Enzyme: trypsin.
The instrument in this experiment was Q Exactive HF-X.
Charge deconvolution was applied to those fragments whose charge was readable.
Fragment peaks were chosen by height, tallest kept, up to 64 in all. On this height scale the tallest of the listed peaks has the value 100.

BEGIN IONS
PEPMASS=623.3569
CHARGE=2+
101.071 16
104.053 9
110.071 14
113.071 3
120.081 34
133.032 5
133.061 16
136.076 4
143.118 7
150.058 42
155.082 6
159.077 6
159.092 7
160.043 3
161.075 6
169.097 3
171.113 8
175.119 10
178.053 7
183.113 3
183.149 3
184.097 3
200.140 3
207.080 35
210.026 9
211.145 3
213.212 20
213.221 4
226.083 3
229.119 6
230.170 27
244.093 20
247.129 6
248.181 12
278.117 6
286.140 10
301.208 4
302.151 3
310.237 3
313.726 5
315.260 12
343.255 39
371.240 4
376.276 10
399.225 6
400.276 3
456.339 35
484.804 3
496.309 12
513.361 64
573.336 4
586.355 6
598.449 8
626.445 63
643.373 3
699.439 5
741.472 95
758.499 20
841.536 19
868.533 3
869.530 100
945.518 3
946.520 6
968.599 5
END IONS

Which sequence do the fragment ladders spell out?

Precursor neutral mass is 1244.699 Da (m/z 623.3569, charge state 2+).

For the y series, read from the C-terminus and start from water plus a proton (19.018):
y1 150.058: +131.040 = M
y2 207.080: +57.022 = G
y3 278.117: +71.037 = A
The whole peptide (MH+) lies 967.59 above the last y ion, matching a stretch of undetermined residues

b series, read from the N-terminus, starting from a proton (1.007):
b1 343.255: +342.248 = L/I with the terminal +229.16
b2 456.339: +113.084 = L/I
b3 513.361: +57.022 = G
b4 626.445: +113.084 = L/I
b5 741.472: +115.027 = D
b6 869.530: +128.058 = Q
b7 968.599: +99.069 = V
End of the b ladder to MH+ - H2O: 259.10 = maybe C(+57.02) + V, or M + Q; order not shown

Record: peptide [+229.1629]-IIGLDQVAGM, matched; mass 1244.700 Da, calculated. These steps cannot tell L from I.

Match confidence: 0.99
Fragment matches:
869.53: b6
741.47: b5
513.36: b3
626.45: b4
150.06: y1
343.26: b1
456.34: b2
207.08: y2
230.17: cleaved tag
244.09: internal DQ
841.54: a6
101.07: imm(Q)
315.26: a1
286.14: internal GLD
104.05: imm(M)
171.11: internal IG
598.45: a4
143.12: internal IG-CO
399.23: internal IGLD
229.12: internal LD
278.12: y3
968.60: b7